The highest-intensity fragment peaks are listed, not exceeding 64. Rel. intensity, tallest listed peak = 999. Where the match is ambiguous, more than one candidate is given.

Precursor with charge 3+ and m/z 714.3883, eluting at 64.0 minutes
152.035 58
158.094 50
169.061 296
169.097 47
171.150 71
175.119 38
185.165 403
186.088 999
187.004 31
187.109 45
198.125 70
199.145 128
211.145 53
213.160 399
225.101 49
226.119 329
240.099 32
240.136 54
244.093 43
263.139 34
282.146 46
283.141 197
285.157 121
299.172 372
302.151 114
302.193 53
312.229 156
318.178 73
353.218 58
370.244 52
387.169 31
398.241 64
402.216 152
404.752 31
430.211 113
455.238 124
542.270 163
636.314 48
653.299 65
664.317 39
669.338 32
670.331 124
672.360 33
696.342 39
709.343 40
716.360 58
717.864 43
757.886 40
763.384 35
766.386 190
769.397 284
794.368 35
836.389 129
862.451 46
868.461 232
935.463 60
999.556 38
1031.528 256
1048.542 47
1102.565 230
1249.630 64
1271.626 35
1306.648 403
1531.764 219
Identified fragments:
ion	m/z
y3	318.178
y4	455.238
y5	542.270
y6	670.331
y7	769.397
y8	868.461
y9	1031.528
y10	1102.565
y11	1249.630
y12	1306.648
y13++	717.864
y14	1531.764
y14++	766.386
b2	186.088
b3	299.172
b4	398.241
y6-NH3	653.299
y13-NH3++	709.343
b2-NH3	169.061
b3-NH3	282.146
a2	158.094
a4	370.244
int. VV-CO	171.150
int. LV-CO	185.165
int. PQ-CO	198.125
int. VV	199.145
int. IP	211.145
int. LV	213.160
int. SH	225.101
int. PQ	226.119
int. YV	263.139
int. PQG	283.141
int. LVV	312.229
int. PQGF	430.211
Assignment: GQLVVIPQGFAYVVQSHGNK
Certainty: confident
Could also be: none close
Modifications: none
Formula: C98H153N27O27
Calculated mass: 2140.1429 Da
Precursor error: +0.1 ppm
Explained intensity: 80%
Cleavages seen: 15 of 19
Measured neutral mass: 2140.143 Da
Residues whose order the peaks leave open: G1-Q2, V5-I6, G18-K20

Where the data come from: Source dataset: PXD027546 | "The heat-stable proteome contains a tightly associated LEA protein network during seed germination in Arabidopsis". Derived from Arabidopsis thaliana. The sample: strain: Col-0; genotype: wild type; extract: heat-stable protein fraction. The protease here was trypsin. Measured on Q Exactive HF (HCD).